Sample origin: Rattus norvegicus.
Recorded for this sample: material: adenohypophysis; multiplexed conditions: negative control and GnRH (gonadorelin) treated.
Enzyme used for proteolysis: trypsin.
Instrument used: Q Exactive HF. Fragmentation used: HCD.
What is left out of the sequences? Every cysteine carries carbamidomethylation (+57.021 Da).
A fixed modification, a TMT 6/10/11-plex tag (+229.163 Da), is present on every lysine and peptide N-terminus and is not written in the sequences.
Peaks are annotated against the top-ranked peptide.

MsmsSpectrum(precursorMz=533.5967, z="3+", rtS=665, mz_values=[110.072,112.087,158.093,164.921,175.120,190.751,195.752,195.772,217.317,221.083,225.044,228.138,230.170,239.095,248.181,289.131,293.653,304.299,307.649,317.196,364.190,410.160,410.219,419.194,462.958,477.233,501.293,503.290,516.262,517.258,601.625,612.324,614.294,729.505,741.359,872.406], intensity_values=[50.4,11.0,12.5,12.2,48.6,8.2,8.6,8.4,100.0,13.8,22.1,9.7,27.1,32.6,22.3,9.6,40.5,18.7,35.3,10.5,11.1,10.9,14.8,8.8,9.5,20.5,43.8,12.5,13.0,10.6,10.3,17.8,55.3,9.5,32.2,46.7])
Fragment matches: y1 +R 175.120 | y6 612.324 | y7 +E 741.359 | y8 +M 872.406 | b1 +S 317.196 | b2 +C 477.233 | b3 +H 614.294 | b3²⁺ 307.649 | b4²⁺ +I 364.190 | y1-NH3 158.093 | imm H 110.072 | imm R-NH3 112.087 | tag ion 230.170
First choice: SCHIMEASHAAR 99%
Molecular formula: C62[13C]4H108N21[15N]O20S2
Monoisotopic mass: 1597.7656 Da
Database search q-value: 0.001
Measured neutral mass: 1597.768 Da